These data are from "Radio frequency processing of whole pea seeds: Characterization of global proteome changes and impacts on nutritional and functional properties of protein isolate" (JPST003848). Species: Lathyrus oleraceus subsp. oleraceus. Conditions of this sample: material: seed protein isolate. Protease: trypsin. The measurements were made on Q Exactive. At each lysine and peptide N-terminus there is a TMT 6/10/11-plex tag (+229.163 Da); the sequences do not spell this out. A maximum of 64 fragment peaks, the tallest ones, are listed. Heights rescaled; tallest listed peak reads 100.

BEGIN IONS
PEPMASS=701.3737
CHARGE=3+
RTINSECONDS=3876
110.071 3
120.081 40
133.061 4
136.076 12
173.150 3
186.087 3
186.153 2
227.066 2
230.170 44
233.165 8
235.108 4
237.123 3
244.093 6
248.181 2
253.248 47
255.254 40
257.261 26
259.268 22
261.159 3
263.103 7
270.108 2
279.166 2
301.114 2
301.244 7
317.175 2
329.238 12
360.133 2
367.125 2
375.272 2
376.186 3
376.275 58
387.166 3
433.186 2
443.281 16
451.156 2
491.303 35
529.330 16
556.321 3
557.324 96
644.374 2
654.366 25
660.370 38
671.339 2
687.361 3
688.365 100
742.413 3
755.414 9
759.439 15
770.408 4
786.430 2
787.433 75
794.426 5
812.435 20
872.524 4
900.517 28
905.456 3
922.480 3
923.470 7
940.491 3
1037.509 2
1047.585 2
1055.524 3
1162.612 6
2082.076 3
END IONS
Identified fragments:
376.275	y1 +K
491.303	y2 +D
654.366	y3 +Y
755.414	y4 +T
812.435	y5 +G
940.491	y6 +Q
1055.524	y7 +D
329.238	b1 +V
443.281	b2 +N
557.324	b3 +N
688.365	b4 +M
787.433	b5 +V
900.517	b6 +L
1047.585	b7 +F
1162.612	b8 +D
794.426	y5-H2O
922.480	y6-H2O
923.470	y6-NH3
1037.509	y7-H2O
671.339	b4-NH3
770.408	b5-NH3
301.244	a1
529.330	a3
660.370	a4
759.439	a5
872.524	a6
186.087	internal QG
233.165	internal LF-CO
235.108	internal FD-CO
244.093	internal DQ
261.159	internal LF
263.103	internal FD
301.114	internal DQG
360.133	internal NNM
376.186	internal LFD
120.081	imm. F
136.076	imm. Y
230.170	whole tag
Call: VNNMVLFDQGTYDK, secure
Formula: C88[13C]8H150N20[15N]2O28S | Monoisotopic mass: 2101.0920 Da | Share of listed intensity explained: 79% | Measured neutral mass: 2101.099 Da